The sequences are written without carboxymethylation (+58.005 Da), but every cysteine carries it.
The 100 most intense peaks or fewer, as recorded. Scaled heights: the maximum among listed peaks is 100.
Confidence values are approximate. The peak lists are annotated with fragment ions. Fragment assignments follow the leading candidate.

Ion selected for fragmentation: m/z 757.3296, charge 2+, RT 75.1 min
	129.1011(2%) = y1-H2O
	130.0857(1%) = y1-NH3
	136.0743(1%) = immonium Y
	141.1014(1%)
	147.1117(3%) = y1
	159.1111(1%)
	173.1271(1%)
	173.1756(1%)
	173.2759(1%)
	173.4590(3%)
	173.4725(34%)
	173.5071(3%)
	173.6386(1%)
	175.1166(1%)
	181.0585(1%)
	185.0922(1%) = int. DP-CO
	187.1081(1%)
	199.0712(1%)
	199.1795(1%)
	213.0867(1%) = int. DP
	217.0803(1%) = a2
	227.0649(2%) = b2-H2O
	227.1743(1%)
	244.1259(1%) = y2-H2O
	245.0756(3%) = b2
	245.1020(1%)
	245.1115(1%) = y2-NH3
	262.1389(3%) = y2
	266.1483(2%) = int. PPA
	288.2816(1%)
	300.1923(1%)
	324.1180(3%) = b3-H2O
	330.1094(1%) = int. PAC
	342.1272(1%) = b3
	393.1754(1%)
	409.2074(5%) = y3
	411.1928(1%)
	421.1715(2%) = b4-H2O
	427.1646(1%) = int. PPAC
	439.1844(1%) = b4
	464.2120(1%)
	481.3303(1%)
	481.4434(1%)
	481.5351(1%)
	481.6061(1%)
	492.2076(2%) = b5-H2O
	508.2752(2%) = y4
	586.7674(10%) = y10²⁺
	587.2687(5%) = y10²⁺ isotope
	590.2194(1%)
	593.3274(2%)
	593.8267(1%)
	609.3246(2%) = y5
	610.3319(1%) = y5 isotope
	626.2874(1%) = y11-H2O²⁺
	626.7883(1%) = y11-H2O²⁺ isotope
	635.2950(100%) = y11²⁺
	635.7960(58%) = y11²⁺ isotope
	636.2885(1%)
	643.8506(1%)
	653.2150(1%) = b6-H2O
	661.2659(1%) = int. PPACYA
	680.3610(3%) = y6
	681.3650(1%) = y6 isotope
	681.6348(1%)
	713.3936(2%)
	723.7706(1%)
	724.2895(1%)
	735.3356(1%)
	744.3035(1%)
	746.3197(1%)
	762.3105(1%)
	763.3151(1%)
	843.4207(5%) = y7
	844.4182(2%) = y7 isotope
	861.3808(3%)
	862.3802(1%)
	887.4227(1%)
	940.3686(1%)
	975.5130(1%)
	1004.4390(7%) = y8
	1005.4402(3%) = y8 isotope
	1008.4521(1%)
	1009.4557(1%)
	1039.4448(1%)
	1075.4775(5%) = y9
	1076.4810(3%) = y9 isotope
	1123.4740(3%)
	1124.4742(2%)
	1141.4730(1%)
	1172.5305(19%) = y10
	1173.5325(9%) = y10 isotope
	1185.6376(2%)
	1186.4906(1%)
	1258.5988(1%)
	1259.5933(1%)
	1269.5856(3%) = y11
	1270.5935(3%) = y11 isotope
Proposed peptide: EDPPACYATVFDK (99%)
Modified residues: only the fixed ones | Chemical formula: C67H96N14O24S | Theoretical neutral mass: 1512.6443 Da | Mass error: +0.3 ppm | Matched intensity: 76% | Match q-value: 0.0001 | Precursor neutral mass: 1512.645 Da | Stretches of unproven order: E1-D2

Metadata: Sampled organism(s): Sus scrofa. Experimental condition: material: small intestinal submucosa; treatment: decellularized (commercial). Peptides were generated by digestion with trypsin. MS used: Orbitrap Fusion.